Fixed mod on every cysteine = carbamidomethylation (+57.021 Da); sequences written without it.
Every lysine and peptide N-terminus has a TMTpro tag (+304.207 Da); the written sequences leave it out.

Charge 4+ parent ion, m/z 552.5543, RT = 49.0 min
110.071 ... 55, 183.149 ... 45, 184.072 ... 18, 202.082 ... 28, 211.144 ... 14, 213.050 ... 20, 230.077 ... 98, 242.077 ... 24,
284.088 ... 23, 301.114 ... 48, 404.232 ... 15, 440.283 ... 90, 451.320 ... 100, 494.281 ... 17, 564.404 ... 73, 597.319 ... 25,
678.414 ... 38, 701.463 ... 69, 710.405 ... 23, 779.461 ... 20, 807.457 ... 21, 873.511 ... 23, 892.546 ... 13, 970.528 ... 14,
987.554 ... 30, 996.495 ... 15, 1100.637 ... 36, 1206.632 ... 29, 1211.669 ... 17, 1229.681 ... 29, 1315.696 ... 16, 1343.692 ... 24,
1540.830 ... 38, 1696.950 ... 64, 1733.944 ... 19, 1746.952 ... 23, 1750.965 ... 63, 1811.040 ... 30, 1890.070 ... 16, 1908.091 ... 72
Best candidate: NDAPLYEINGDHLK - 99%
PTMs: only the fixed ones; Elemental formula: C86[13C]14H157N21[15N]4O30; Monoisotopic mass: 2206.1879 Da; Precursor error: +0.1 ppm; Explained intensity: 32%; Bond coverage: 7 of 13; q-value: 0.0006; From protein: Glypican 4 (Gpc4, Q642B0); Position in protein: 45-58; Species: Rattus norvegicus
Peak annotations: 451.320 y1; 564.404 y2; 701.463 y3; 110.071 Imm-H; 1100.637 y7; 987.554 y6; 1229.681 y8; 873.511 y5; 1211.669 y8-H2O; 494.281 y6 2+; 970.528 y6-NH3

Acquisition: The material is from Rattus norvegicus. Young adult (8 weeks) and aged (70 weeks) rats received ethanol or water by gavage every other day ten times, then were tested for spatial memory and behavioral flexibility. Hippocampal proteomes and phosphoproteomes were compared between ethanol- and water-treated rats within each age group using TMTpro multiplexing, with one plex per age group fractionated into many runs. Experimental condition: material: hippocampus; time: young adult (8 weeks old at start); tmt mix: ethanol gavage and water gavage rats; fraction: 22. The proteins underwent trypsin digestion. Tandem mass spectra were obtained on Q Exactive HF.